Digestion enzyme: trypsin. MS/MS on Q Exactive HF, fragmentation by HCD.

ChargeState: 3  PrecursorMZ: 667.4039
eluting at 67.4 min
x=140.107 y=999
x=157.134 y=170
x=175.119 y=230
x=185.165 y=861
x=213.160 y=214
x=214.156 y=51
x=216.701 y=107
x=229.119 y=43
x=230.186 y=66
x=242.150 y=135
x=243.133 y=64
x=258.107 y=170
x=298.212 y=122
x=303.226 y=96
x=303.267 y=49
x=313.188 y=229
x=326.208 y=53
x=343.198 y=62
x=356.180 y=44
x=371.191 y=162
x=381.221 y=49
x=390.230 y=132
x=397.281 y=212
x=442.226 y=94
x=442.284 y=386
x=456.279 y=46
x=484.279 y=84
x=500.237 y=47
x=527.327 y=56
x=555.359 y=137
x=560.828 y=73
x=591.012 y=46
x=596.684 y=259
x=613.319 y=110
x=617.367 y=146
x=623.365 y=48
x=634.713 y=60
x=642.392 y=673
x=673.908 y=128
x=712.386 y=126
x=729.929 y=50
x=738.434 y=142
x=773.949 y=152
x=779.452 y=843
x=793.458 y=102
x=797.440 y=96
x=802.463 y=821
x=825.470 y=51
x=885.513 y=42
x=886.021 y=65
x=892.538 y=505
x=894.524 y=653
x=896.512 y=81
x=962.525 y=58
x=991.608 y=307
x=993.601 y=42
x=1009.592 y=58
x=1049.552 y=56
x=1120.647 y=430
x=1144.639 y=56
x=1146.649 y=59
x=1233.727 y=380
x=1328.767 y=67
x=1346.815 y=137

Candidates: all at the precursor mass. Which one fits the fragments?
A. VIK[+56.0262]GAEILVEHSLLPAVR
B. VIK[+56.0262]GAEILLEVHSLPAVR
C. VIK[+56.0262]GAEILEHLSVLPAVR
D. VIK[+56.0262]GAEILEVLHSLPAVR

Best fit: D

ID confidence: 0.90
What each peak is: 175.119 = y1; 185.165 = a2; 213.160 = b2; 214.156 = K[+56.0262]G-28 internal; 229.119 = EV internal; 242.150 = K[+56.0262]G internal; 243.133 = EI internal; 258.107 = GAE internal; 298.212 = IK[+56.0262] internal; 313.188 = y6-17^2; 371.191 = GAEI internal; 381.221 = y7-18^2; 390.230 = y7^2; 397.281 = b3; 442.226 = K[+56.0262]GAE internal; 442.284 = y4; 555.359 = y5; 560.828 = y10^2; 596.684 = y16^3; 617.367 = y11^2; 642.392 = y6; 673.908 = y12^2; 729.929 = y13-17^2; 738.434 = y13^2; 773.949 = y14^2; 779.452 = y7; 793.458 = y15-18^2; 802.463 = y15^2; 885.513 = y16-18^2; 886.021 = y16-17^2; 892.538 = y8; 894.524 = y16^2; 991.608 = y9; 1009.592 = b9; 1120.647 = y10; 1233.727 = y11; 1346.815 = y12